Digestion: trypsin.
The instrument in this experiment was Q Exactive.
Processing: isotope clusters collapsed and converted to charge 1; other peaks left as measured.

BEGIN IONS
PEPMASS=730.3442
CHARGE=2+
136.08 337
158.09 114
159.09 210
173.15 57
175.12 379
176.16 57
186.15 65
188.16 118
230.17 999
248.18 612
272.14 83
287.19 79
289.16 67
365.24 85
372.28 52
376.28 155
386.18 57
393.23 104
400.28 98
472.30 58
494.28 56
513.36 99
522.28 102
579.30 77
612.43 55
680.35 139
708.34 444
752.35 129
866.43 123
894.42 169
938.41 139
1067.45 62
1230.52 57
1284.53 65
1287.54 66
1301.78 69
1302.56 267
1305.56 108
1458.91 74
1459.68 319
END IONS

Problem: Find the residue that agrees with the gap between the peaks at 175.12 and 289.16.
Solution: Observed 114.04, residue mass 114.04, matched to asparagine (N).

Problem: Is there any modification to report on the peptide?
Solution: Yes, it has a TMT 6/10/11-plex tag on the N-terminus.

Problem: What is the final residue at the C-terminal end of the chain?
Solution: R, arginine.

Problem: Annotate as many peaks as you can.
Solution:
immonium Y 136.08
y1-NH3 158.09
immonium W 159.09
y1 175.12
intact tag 230.17
y2-NH3 272.14
y2 289.16
a1 365.24
y3-NH3 386.18
b1 393.23
a2 494.28
b2 522.28
b3 579.30
a4 680.35
b4 708.34
y5 752.35
a5 866.43
b5 894.42
y7 938.41
y8 1067.45
parent 1459.68

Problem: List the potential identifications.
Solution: [TMT6plex]-YEGEWYNNR (99%)

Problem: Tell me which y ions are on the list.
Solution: y1, y2, y5, y7 and y8.

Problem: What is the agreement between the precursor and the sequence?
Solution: Calculated m/z: 730.3438; error: +0.5 ppm.

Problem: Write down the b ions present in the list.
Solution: b1, b2, b3, b4 and b5.